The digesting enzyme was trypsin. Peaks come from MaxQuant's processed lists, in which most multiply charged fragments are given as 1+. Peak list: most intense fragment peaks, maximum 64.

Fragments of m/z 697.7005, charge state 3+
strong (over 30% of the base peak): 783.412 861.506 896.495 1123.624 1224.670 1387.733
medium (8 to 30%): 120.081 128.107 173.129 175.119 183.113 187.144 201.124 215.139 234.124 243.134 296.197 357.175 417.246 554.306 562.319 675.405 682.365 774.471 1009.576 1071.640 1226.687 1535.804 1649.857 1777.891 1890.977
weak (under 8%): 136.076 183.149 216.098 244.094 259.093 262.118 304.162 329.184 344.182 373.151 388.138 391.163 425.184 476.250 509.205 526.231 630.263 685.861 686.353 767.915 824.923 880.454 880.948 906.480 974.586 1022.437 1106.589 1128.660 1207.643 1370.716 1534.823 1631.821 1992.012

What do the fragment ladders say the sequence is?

The 3+ precursor at m/z 697.7005 corresponds to a neutral mass of 2090.080 Da.

The y series goes from the C-terminus, and its starting value is water plus a proton (19.018):
y1 175.119: +156.101 = R
y2 304.162: +129.043 = E
y3 417.246: +113.084 = L/I
y4 554.306: +137.060 = H
y5 682.365: +128.059 = Q
y6 783.412: +101.047 = T
y7 896.495: +113.083 = L/I
y8 1009.576: +113.081 = L/I
y9 1123.624: +114.048 = N
y10 1224.670: +101.046 = T
y11 1387.733: +163.063 = Y
y? 1777.891: +390.158 = a gap of unknown composition
y? 1890.977: +113.086 = L/I
y? 1992.012: +101.035 = T
Subtracting the last y ion from MH+: 99.07 = V

Reading, N- to C-terminus: VTL(390.158 Da)YTNLLTQHLER (unresolved stretches are given as masses). L = Leu or Ile.

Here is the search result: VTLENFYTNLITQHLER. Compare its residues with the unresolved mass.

ENF weighs 390.154, for the gap of 390.158.
Whole peptide: calculated 2090.080 Da, measured 2090.080.

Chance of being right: 0.99
Peak annotations: 175.12: y1; 304.16: y2; 417.25: y3; 554.31: y4; 682.37: y5; 783.41: y6; 896.50: y7; 1009.58: y8; 1123.62: y9; 562.32: y9(2+); 1224.67: y10; 1387.73: y11; 824.92: y13(2+); 1777.89: y14; 1890.98: y15; 1992.01: y16; 201.12: b2; 1106.59: y9-NH3; 1207.64: y10-NH3; 1370.72: y11-NH3; 685.86: y11-NH3(2+); 1631.82: y13-NH3; 183.11: b2-H2O; 296.20: b3-H2O; 686.35: b6-H2O; 173.13: a2; 187.14: internal-TL-CO; 215.14: internal-TL; 216.10: internal-TN; 234.12: internal-NF-CO; 243.13: internal-LE; 244.09: internal-EN; 262.12: internal-NF; 329.18: internal-TNL; 344.18: internal-TLE; 357.18: internal-LEN; 373.15: internal-ENF-H2O; 391.16: internal-ENF; 425.18: internal-NFY; 526.23: internal-NFYT; 120.08: imm(F); 136.08: imm(Y)